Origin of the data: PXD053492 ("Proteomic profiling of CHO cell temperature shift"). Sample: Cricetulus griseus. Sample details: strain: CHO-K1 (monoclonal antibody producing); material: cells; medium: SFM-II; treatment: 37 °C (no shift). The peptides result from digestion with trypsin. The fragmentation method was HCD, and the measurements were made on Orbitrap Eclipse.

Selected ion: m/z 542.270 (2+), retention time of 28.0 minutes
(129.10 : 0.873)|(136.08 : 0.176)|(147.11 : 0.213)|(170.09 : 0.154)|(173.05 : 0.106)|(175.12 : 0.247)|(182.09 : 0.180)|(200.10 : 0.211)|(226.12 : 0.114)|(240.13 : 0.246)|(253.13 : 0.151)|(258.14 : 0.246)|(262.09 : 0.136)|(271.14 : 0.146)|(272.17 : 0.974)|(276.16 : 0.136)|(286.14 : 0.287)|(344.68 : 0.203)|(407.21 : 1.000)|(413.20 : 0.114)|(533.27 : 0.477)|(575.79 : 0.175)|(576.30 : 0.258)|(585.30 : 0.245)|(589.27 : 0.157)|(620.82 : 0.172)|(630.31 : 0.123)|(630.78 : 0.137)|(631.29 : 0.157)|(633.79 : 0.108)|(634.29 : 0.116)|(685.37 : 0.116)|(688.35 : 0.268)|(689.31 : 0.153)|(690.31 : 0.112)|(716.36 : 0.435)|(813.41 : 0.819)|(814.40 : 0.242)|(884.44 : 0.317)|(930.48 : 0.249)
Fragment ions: 175.12 [y1], 716.36 [y6], 813.41 [y7], 407.21 [y7(2+)], 884.44 [y8], 200.10 [b2], 271.14 [b3], 182.09 [b2-H2O], 253.13 [b3-H2O], 533.27 [prec-H2O(2+)], 240.13 [int(AAP)]
Best hit: QAAPPVEESR
How sure: high
PTMs: none
Intensity explained: 39%
Cleavages seen: 4 of 9
Protein: Thioredoxin-related transmembrane protein 4 (Tmx4, A0A8C2QG11)
Location: 25-34
Organism: Cricetulus griseus
Measured neutral mass: 1082.525 Da
Order not shown by the fragments: Q1-A2, P5-S9